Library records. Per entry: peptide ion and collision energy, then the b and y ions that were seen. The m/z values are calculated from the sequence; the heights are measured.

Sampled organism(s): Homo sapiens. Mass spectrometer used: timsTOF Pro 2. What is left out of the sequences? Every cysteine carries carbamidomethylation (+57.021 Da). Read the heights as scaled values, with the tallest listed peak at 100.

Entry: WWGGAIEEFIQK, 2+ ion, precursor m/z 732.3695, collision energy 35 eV
m_z 373.17, int 36, label b2
m_z 388.26, int 84, label y3
m_z 430.19, int 54, label b3
m_z 535.32, int 55, label y4
m_z 558.25, int 74, label b5
m_z 664.37, int 100, label y5
m_z 793.41, int 13, label y6
m_z 906.49, int 42, label y7
m_z 977.53, int 28, label y8
m_z 1034.55, int 14, label y9
m_z 1091.57, int 82, label y10
m_z 1277.65, int 13, label y11
m_z 1317.63, int 30, label b11

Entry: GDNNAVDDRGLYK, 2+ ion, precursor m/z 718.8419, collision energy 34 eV
m_z 310.18, int 76, label y2
m_z 401.14, int 67, label b4
m_z 472.18, int 16, label b5
m_z 480.28, int 73, label y4
m_z 571.25, int 15, label b6
m_z 751.41, int 63, label y6
m_z 866.44, int 15, label y7
m_z 965.51, int 55, label y8
m_z 1036.54, int 88, label y9
m_z 1127.51, int 100, label b11
m_z 1150.59, int 39, label y10

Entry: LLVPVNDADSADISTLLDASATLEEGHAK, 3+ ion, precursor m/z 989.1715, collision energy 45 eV
m_z 326.24, int 52, label b3
m_z 412.23, int 49, label y4
m_z 423.30, int 40, label b4
m_z 522.36, int 44, label b5
m_z 541.27, int 25, label y5
m_z 557.28, int 100, label y11^2
m_z 670.32, int 57, label y6
m_z 671.34, int 28, label y13^2
m_z 751.43, int 11, label b7
m_z 884.45, int 20, label y8
m_z 937.50, int 21, label b9
m_z 955.48, int 12, label y9
m_z 1042.52, int 10, label y10
m_z 1108.04, int 22, label y22^2
m_z 1113.55, int 11, label y11
m_z 1210.59, int 25, label b12
m_z 1222.57, int 49, label y24^2
m_z 1228.58, int 20, label y12
m_z 1320.64, int 15, label y26^2
m_z 1341.66, int 40, label y13
m_z 1454.75, int 22, label y14

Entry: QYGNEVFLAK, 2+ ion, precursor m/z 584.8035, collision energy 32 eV
m_z 218.15, int 61, label y2
m_z 331.23, int 35, label y3
m_z 478.30, int 100, label y4
m_z 577.37, int 54, label y5
m_z 592.24, int 31, label b5
m_z 691.30, int 18, label b6
m_z 706.41, int 71, label y6
m_z 820.46, int 58, label y7
m_z 877.48, int 35, label y8

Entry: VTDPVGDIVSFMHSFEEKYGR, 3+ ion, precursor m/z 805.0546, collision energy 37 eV
m_z 413.20, int 100, label b4
m_z 512.27, int 45, label b5
m_z 523.30, int 69, label y4
m_z 569.29, int 94, label b6
m_z 576.78, int 55, label y9^2
m_z 652.34, int 57, label y5
m_z 759.35, int 74, label y12^2
m_z 797.40, int 42, label b8
m_z 808.88, int 12, label y13^2
m_z 865.42, int 56, label y14^2
m_z 951.45, int 14, label y16^2
m_z 1000.98, int 52, label y17^2
m_z 1015.48, int 29, label y8
m_z 1049.51, int 56, label y18^2
m_z 1107.02, int 29, label y19^2
m_z 1283.58, int 36, label y10
m_z 1430.65, int 26, label y11
m_z 1517.68, int 14, label y12

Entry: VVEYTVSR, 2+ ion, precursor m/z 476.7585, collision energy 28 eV
m_z 262.15, int 42, label y2
m_z 328.19, int 15, label b3
m_z 361.22, int 34, label y3
m_z 462.27, int 26, label y4
m_z 592.30, int 14, label b5
m_z 625.33, int 61, label y5
m_z 754.37, int 100, label y6
m_z 853.44, int 19, label y7